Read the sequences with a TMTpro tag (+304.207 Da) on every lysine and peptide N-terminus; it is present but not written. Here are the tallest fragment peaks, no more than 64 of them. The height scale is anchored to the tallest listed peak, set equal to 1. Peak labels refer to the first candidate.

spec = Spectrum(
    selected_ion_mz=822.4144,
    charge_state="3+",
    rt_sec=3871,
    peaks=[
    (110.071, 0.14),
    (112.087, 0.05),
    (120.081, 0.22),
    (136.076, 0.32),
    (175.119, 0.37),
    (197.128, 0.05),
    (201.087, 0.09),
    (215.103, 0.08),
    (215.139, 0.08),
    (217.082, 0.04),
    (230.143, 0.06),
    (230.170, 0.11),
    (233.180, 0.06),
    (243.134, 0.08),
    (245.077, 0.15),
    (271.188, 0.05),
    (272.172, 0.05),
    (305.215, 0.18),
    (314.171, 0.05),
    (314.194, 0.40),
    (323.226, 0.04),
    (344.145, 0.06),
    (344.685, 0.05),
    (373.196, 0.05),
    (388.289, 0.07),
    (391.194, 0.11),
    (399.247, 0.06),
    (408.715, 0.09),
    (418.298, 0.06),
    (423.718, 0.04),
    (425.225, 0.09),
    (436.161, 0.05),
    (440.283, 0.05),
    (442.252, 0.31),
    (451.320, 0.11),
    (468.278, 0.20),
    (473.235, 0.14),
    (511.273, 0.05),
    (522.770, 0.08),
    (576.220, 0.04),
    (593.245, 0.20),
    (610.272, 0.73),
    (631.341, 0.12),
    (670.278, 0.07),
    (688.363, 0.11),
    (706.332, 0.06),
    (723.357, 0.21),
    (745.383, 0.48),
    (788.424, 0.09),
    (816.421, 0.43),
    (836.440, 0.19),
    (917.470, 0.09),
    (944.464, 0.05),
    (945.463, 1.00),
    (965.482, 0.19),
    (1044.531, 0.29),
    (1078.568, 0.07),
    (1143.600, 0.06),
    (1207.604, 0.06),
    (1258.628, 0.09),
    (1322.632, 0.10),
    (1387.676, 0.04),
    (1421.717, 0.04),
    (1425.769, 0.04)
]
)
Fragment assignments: 175.119 is y1, 230.143 is y3 2+, 610.272 is y4, 723.357 is y5, 836.440 is y6, 965.482 is y7, 1078.568 is y8, 1207.604 is y9, 1322.632 is y10, 1421.717 is y11, 468.278 is b1, 631.341 is b2, 688.363 is b3, 745.383 is b4, 816.421 is b5, 945.463 is b6, 1044.531 is b7, 1143.600 is b8, 1258.628 is b9, 1387.676 is b10, 314.194 is y2-NH3, 442.252 is y3-NH3, 593.245 is y4-NH3, 706.332 is y5-NH3, 440.283 is a1, 788.424 is a5, 917.470 is a6, 201.087 is int(AE), 215.103 is int(VD), 215.139 is int(EI-CO), 217.082 is int(DE-CO), 243.134 is int(EI), 245.077 is int(DE), 314.171 is int(VVD), 344.145 is int(VDE), 436.161 is int(C[Trioxidation]QR), 112.087 is immonium R-NH3, 136.076 is immonium Y, 305.215 is cleaved tag
Assignment: YYGGAEVVDEIELLC[Trioxidation]QRR (prob. 90%)
Modified residues: trioxidation on C15
Precursor mass error: -0.6 ppm
Matched intensity: 79%
Bonds covered: 16 of 17
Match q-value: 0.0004
Source protein: Serine hydroxymethyltransferase, mitochondrial (SHMT2, P34897)
Location: 105-122
Species: Homo sapiens

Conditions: Taxonomy: Homo sapiens. LNCaP nuclear lysates treated with RNA ligands; SPROX, TPP or triple helix pulldown; iFASP digestion, TMT 16-plex labelling, offline C18 cleanup; LC-MS/MS on Orbitrap Exploris 480. The sample: strain: LNCaP; material: nuclear lysate. The digestion used trypsin. Instrument = Orbitrap Exploris 480; fragmentation = HCD.